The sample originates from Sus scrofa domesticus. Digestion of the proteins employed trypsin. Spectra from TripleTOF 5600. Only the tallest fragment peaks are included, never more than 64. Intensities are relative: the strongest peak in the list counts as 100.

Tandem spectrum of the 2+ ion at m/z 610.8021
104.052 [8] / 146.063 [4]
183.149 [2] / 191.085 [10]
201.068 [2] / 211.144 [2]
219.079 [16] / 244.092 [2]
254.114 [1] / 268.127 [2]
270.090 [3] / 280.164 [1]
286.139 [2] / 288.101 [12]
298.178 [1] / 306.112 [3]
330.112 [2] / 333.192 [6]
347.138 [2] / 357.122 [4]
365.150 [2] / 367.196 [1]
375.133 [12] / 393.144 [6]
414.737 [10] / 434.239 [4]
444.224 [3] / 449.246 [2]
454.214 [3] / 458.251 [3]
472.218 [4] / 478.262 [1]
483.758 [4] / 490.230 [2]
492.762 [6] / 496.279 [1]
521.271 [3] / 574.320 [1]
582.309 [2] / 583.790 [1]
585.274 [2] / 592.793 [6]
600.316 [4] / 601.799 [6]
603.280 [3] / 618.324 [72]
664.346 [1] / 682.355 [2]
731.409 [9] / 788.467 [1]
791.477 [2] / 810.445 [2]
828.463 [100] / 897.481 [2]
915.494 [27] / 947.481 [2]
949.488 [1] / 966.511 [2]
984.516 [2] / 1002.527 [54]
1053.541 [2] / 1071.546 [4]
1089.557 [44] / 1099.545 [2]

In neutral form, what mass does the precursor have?
It is 1219.590 Da, since (m/z − 1.00728) × 2 gives that value.

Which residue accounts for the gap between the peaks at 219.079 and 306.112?
The two peaks differ by 87.033; this matches serine (S), residue mass 87.032.

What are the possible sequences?
MSSSPLPSTWK [very high, 99%]

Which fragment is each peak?
- 333.192: y2
- 434.239: y3
- 521.271: y4
- 618.324: y5
- 731.409: y6
- 828.463: y7
- 414.737: y7++
- 915.494: y8
- 458.251: y8++
- 1002.527: y9
- 1089.557: y10
- 219.079: b2
- 306.112: b3
- 393.144: b4
- 603.280: b6
- 600.316: y5-H2O
- 810.445: y7-H2O
- 897.481: y8-H2O
- 449.246: y8-H2O++
- 984.516: y9-H2O
- 492.762: y9-H2O++
- 1071.546: y10-H2O
- 201.068: b2-H2O
- 288.101: b3-H2O
- 375.133: b4-H2O
- 585.274: b6-H2O
- 191.085: a2
- 365.150: a4
- 601.799: precursor-H2O++
- 183.149: int. PL-CO
- 211.144: int. PL
- 268.127: int. PST-H2O
- 280.164: int. SPL-H2O
- 286.139: int. PST
- 298.178: int. SPL
- 472.218: int. PSTW
- 496.279: int. PLPST
- 682.355: int. PLPSTW
- 104.052: imm(M)

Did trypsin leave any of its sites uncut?
Missed sites: 0.